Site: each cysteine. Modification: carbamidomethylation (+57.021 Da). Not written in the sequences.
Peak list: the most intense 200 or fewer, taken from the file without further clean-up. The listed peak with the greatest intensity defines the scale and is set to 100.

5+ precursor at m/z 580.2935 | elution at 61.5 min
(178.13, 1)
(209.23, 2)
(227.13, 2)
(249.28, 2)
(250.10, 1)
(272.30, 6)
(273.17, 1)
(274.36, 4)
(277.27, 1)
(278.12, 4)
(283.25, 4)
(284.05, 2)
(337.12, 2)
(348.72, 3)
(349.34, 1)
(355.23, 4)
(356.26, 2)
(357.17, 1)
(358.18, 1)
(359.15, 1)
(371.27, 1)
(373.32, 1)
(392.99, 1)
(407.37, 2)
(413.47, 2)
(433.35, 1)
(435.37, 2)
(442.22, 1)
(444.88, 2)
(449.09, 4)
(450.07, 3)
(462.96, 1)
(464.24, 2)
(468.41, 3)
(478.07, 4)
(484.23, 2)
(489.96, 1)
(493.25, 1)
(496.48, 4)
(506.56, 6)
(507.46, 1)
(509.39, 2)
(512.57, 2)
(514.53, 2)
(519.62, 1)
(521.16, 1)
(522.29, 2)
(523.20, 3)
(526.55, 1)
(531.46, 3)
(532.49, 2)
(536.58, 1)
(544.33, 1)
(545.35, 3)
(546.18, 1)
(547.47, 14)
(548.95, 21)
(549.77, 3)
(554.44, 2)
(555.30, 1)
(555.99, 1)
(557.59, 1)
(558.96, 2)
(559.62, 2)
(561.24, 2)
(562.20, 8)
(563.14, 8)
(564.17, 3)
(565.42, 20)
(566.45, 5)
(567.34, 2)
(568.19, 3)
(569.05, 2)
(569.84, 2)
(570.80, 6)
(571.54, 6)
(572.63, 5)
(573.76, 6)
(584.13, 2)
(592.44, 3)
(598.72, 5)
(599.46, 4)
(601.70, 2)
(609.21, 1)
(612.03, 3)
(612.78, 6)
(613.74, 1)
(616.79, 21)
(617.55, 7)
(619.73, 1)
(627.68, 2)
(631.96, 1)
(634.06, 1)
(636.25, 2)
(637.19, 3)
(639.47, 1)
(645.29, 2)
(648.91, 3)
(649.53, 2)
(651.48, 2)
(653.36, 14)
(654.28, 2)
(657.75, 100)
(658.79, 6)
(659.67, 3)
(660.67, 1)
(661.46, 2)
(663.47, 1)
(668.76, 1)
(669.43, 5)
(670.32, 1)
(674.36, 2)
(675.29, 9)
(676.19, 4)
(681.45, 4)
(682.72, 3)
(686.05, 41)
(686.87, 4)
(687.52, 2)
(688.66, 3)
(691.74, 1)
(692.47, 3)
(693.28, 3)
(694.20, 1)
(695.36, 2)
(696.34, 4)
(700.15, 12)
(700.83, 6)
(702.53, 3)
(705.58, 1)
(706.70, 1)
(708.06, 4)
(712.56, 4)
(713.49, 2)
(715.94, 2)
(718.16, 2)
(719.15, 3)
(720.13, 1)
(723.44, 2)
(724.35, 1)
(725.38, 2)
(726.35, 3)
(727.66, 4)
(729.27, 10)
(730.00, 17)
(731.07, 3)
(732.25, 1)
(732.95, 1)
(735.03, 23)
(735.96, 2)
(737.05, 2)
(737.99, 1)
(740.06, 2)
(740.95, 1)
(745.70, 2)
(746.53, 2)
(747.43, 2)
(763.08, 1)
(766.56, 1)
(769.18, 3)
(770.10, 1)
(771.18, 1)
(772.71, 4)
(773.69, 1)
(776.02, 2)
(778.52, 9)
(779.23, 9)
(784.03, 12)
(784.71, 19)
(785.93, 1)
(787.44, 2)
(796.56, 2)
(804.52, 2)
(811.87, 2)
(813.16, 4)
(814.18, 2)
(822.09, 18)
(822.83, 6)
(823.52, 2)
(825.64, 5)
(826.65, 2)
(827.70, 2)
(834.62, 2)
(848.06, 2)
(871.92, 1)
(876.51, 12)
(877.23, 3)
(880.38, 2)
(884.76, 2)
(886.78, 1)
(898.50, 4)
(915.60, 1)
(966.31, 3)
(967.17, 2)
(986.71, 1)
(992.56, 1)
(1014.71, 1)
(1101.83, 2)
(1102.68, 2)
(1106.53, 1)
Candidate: TGLYNYYDDEKEKLQLVEMPLAHK
Match probability: 99%
Alternatives: n/a
Calculated monoisotopic mass: 2896.4317 Da
Measured neutral mass: 2896.431 Da
Residues the ladder does not order: T1-L3, D8-E18, A22-K24
Fragment ions: 355.23 = y3 | 468.41 = y4 | 565.42 = y5 | 696.34 = y6 | 675.29 = y17^3 | 784.03 = y19^3 | 822.09 = y20^3 | 876.51 = y21^3 | 272.30 = b3 | 735.03 = b18^3 | 547.47 = y5-H2O | 686.05 = b17-H2O^3 or b17-NH3^3 | 566.45 = y5 isotope

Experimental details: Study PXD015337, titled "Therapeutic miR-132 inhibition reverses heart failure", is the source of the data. Source organism: Rattus norvegicus. Recorded for this sample: material: neonatal rat cardiomyocytes, membrane protein fraction. The protease here was trypsin. What were the spectra measured on? Orbitrap Fusion Lumos. Expect fragment mass errors of up to 0.5 m/z.